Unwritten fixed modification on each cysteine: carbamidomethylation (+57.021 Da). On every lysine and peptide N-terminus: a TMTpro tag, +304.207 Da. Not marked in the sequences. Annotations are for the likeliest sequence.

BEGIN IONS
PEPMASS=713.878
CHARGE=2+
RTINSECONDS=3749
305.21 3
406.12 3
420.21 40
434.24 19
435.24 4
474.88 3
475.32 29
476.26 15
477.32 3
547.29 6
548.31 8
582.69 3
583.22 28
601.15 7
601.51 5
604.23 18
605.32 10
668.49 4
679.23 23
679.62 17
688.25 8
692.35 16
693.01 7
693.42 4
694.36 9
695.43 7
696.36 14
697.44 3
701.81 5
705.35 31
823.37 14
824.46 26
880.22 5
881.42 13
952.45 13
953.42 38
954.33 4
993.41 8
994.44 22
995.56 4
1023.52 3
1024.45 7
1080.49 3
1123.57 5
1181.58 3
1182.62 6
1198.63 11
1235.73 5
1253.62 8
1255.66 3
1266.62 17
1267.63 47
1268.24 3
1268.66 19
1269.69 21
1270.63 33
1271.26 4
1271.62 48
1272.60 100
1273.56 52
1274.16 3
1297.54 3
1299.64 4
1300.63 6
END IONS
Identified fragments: 475.32 [y5], 604.23 [y6], 993.41 [y9], 434.24 [b1], 547.29 [b2], 694.36 [b3], 823.37 [b4], 952.45 [b5], 1023.52 [b6], 1080.49 [b7], 1181.58 [b8], 435.24 [b1+i]
Best match: ELFEEAGTAR (very likely, 90%)
Elemental formula: C56[13C]7H100N14[15N]2O21
Share of listed intensity explained: 14%
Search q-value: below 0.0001
Protein: Malonyl CoA-acyl carrier protein transacylase (KY5_2299c, A0A291Q757)
Location: 982-991
Protein's organism: Streptomyces formicae
Order not shown by the fragments: A9-R10

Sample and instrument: Sampled organism(s): Streptomyces formicae. Sample details: material: whole-cell biomass; medium: SFM agar; time: 5 days growth. Protein digestion was performed with trypsin. The instrument was Orbitrap Eclipse, and the fragmentation method was CID. Low-resolution MS/MS; allow 0.5 m/z on fragment masses.